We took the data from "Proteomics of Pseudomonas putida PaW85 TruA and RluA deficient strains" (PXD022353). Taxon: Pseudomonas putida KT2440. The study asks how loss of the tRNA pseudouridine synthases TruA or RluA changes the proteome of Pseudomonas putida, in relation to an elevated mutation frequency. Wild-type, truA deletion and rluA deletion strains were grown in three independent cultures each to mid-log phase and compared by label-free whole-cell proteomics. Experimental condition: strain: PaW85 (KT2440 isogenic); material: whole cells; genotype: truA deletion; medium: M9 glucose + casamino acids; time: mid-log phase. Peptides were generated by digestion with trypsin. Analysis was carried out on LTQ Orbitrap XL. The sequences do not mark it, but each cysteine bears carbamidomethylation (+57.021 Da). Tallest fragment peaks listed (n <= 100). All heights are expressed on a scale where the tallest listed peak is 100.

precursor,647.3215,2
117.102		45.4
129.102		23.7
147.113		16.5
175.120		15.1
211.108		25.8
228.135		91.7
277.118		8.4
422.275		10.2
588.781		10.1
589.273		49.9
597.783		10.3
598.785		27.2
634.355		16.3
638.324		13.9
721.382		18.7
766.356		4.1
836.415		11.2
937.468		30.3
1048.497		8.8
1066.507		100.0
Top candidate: VQETDSPDKFK
Match confidence: high
PTMs: none; Monoisotopic mass: 1292.6248 Da; Precursor error: +2.8 ppm; Source protein: Large ribosomal subunit assembly factor BipA (typA, Q88CY5); Measured neutral mass: 1292.628 Da; Stretches of unproven order: P7-D8, K9-F10
What each peak is:
y1-H2O 129.102
y1 147.113
b2-NH3 211.108
b2 228.135
y3 422.275
y10-H2O²⁺ 588.781
y10-NH3²⁺ 589.273
y10²⁺ 597.783
y5 634.355
p-H2O²⁺ 638.324
y6 721.382
y7 836.415
y8 937.468
y9-H2O 1048.497
y9 1066.507